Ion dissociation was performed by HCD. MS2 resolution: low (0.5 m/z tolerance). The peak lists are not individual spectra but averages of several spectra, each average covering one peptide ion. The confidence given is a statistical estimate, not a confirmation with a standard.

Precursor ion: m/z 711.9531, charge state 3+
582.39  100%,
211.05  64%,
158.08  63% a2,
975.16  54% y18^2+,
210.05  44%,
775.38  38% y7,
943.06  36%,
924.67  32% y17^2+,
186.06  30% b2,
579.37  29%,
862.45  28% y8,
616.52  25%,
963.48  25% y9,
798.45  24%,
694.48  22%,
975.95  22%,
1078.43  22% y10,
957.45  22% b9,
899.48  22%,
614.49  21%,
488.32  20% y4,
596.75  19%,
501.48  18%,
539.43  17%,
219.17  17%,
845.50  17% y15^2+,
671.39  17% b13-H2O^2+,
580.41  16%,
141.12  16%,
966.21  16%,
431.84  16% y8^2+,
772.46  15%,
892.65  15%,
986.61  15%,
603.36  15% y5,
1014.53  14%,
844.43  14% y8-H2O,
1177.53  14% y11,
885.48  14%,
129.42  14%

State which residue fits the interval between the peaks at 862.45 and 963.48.
Observed 101.03, residue mass 101.05, matched to threonine (T).

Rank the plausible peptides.
* NATSADHMEVDTSGDDM(ox)GHK, near certain, 99%

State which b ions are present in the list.
b2 and b9.

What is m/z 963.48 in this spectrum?
m/z: 963.48 | Ion: y9 | Description: the last 9 residues (TSGDDMGHK), charge 1+

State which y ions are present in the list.
y4, y5, y7, y8, y9, y10, y11, y15, y17 and y18.